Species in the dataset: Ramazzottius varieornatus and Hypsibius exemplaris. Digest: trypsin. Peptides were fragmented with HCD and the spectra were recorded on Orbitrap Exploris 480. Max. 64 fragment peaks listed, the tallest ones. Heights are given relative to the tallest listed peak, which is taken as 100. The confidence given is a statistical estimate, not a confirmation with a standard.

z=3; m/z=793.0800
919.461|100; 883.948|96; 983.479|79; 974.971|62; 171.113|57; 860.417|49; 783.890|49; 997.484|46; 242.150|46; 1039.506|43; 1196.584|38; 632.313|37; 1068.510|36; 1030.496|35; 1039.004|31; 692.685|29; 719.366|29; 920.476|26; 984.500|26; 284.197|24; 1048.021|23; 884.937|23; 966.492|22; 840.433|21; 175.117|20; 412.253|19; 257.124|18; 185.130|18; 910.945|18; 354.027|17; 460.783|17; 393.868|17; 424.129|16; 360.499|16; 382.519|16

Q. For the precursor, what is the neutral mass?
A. 2376.218 Da; that is (m/z − 1.00728) times 3.

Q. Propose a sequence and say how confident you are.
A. VALQQASLELQQAHDISQNQR
Confidence: very strong, 99%
Competing matches: n/a

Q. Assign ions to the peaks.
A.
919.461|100 y(16)^2+; 883.948|96 y(15)^2+; 983.479|79 y(17)^2+; 974.971|62 y(17)-NH3^2+; 171.113|57 b(2); 860.417|49 y(7); 783.890|49 y(13)^2+; 997.484|46 y(8); 242.150|46 internal LQ; 1039.506|43 y(18)-NH3^2+ 13C; 1196.584|38 y(10); 632.313|37 y(5); 1068.510|36 y(9); 1030.496|35 ?; 1039.004|31 y(18)-NH3^2+; 692.685|29 ?; 719.366|29 y(12)^2+; 920.476|26 ?; 984.500|26 ?; 284.197|24 b(3); 1048.021|23 ?; 884.937|23 ?; 966.492|22 ?; 840.433|21 y(14)^2+; 175.117|20 y(1); 412.253|19 b(4); 257.124|18 internal QQ; 185.130|18 internal AL; 910.945|18 y(16)-NH3^2+; 354.027|17 ?; 460.783|17 ?; 393.868|17 ?; 424.129|16 ?; 360.499|16 ?; 382.519|16 ?

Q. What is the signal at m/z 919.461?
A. The peak at m/z 919.461 is y(16)^2+: the last 16 residues (ASLELQQAHDISQNQR), charge 2+.

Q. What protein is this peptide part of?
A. Kinesin heavy chain (RvY_07638-1, A0A1D1V353, Ramazzottius varieornatus), residues 572 to 592.

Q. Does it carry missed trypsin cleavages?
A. Missed sites: 0.

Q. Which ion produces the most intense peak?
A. Assignment for m/z 919.461: y(16)^2+, i.e. the last 16 residues (ASLELQQAHDISQNQR), charge 2+.